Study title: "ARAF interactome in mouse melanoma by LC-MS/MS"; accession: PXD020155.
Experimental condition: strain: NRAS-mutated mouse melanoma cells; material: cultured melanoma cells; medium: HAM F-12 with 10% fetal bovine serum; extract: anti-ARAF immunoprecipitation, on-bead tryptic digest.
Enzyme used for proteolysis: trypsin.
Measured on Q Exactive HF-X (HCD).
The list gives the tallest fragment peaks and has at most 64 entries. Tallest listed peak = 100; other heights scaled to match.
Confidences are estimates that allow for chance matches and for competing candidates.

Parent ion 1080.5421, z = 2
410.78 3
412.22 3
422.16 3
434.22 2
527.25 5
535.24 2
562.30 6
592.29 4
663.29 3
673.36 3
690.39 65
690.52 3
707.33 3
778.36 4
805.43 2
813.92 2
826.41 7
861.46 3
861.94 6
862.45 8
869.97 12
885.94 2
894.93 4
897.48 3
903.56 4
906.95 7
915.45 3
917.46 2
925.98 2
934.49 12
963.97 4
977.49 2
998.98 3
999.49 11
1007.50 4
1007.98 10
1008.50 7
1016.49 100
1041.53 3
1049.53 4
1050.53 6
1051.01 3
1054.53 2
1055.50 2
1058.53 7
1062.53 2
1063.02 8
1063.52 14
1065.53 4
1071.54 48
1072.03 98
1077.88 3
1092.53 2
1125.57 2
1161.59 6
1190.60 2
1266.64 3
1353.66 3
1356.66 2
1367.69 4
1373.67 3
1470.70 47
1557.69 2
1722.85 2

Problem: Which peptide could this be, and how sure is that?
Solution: YEELQITAGRHGDSVRNSK [99%]

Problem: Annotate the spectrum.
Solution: b3 422.16 | b4 535.24 | b5 663.29 | y6-NH3 673.36 | y6 690.39 | y7 805.43 | y16-NH3^2+ 861.46 | y8 862.45 | y16^2+ 869.97 | b16^2+ 906.95 | y17-NH3^2+ 925.98 | y17^2+ 934.49 | b17^2+ 963.97 | b18-NH3^2+ 998.98 | y9 999.49 | b18^2+ 1007.50 | prec-H2O^2+ 1071.54 | prec-NH3^2+ 1072.03 | b10 1161.59 | y12-NH3 1266.64 | y13-NH3 1367.69 | b13 1470.70

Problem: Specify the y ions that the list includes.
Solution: y6, y7, y8, y9, y16 and y17.

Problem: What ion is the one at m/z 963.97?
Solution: m/z 963.97 is identified as b17^2+, representing the first 17 residues (YEELQITAGRHGDSVRN), charge 2+.

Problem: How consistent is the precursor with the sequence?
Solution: By calculation the m/z is 1080.5432, which means an error of -1.1 ppm.

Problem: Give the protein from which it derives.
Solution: Keratin, type II cytoskeletal 1 (KRT1, P04264, Homo sapiens), residues 377 to 395.